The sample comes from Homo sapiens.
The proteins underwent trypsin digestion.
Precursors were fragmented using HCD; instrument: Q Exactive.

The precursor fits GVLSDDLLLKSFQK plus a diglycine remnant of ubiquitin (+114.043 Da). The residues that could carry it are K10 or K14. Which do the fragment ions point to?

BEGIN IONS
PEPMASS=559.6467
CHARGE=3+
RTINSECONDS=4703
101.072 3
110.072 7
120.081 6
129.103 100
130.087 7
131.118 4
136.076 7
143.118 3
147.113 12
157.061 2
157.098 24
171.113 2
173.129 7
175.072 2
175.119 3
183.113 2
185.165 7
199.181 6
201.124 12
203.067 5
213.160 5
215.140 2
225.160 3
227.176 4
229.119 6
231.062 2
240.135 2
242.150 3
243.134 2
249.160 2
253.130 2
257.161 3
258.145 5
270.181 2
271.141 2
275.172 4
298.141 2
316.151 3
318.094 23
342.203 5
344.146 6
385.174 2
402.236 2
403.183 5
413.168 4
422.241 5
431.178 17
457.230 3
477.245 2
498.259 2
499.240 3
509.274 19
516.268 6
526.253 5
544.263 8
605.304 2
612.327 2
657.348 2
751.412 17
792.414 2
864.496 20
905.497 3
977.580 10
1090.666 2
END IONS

K10 is the site: GVLSDDLLLK[GG]SFQK. The site that agrees with y1 at 147.113, y3 at 422.241 and y4 at 509.274 is K10 and not K14.

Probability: 0.99
Fragment assignments:
101.072 immonium Q
120.081 immonium F
129.103 a2
130.087 y1-NH3
147.113 y1
157.098 b2
173.129 internal LS-CO
175.072 internal SD-CO
183.113 internal LS-H2O
185.165 internal VL-CO
199.181 internal LL-CO
201.124 internal LS
203.067 internal SD
213.160 internal VL
227.176 internal LL
229.119 internal DL
231.062 internal DD
257.161 y2-H2O
258.145 y2-NH3
270.181 b3
275.172 y2
298.141 internal LSD-H2O
316.151 internal LSD
318.094 internal SDD
342.203 internal DLL
344.146 internal DDL
422.241 y3
431.178 internal LSDD
457.230 internal DDLL
477.245 internal K[GG]SF
509.274 y4
605.304 internal K[GG]SFQ
751.412 y5
864.496 y6
977.580 y7
1090.666 y8